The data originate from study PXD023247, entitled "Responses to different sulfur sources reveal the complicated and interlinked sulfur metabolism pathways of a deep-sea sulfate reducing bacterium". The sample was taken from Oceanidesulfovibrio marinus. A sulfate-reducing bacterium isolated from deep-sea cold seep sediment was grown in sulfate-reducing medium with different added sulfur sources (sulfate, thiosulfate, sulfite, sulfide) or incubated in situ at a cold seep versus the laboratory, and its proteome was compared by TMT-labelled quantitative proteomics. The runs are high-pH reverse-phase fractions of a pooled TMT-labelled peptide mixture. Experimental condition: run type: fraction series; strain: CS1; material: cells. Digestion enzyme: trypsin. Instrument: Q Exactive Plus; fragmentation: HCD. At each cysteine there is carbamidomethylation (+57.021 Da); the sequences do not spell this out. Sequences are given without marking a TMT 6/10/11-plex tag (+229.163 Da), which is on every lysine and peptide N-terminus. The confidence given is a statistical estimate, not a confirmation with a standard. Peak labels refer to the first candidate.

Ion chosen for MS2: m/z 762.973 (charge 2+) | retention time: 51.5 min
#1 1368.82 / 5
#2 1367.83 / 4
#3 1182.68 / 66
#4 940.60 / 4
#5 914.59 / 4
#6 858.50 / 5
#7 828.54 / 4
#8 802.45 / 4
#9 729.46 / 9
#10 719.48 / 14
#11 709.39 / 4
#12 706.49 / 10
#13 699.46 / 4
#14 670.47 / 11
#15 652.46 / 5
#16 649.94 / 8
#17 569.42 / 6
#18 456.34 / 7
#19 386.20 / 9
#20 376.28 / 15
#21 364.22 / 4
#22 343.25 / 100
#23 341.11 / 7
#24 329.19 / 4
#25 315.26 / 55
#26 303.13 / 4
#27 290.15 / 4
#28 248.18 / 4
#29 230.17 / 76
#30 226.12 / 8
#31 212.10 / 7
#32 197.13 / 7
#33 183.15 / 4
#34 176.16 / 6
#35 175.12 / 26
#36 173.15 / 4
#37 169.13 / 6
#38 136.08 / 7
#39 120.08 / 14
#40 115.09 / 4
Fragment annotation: y1+ at 175.12; internal PN at 212.10; intact tag at 230.17; a1+ at 315.26; y3-H2O+ at 329.19; b1+ at 343.25; y7+ at 729.46; y8+ at 858.50; y11+ at 1182.68
ID: IPNIEGVLITAR - high
Formula: C66[13C]4H122N17[15N]O19
Monoisotopic mass: 1523.9238 Da
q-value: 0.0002
Source protein: Ribose 1,5-bisphosphate phosphokinase PhnN (phnN, A0ABX6NBG2)
Order not fixed by the main ion series: P2-I4, G6-A11